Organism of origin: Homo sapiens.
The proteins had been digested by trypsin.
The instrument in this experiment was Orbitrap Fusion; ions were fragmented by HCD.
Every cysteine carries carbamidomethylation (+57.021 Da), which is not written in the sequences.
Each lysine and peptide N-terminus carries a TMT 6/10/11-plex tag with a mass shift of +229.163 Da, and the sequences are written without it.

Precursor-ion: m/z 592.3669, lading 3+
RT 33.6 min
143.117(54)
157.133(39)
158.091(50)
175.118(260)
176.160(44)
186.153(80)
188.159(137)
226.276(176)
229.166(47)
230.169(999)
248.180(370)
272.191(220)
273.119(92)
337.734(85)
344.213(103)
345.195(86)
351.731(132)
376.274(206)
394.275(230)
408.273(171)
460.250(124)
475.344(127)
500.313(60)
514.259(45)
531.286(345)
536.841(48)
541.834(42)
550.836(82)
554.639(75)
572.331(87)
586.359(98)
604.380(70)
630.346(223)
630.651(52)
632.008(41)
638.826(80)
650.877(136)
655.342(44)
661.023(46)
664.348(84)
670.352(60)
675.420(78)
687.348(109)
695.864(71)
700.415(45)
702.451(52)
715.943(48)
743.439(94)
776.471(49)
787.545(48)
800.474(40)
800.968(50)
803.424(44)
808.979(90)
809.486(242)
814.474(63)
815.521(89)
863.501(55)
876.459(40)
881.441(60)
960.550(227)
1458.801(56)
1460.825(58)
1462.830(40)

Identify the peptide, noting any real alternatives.
DKLPSTAEVK
P(correct): 99%
Other possibilities: none close

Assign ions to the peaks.
intact tag (230.169) | y7 (960.550) | y1 (376.274) | b3^2 (408.273) | b8^2 (650.877) | b2^2 (351.731) | y2 (475.344) | b7^2 (586.359) | b1 (345.195) | b6^2 (550.836) | y4 (675.420) | y3 (604.380) | b5^2 (500.313) | y6 (863.501) | b2 (702.451) | y5 (776.471) | a3 (787.545) | y9^2 (715.943) | b9^2 (700.415) | b6-18^2 (541.834)

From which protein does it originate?
Nuclear factor NF-kappa-B p100 subunit (NFKB2, Q00653), residues 854 to 863.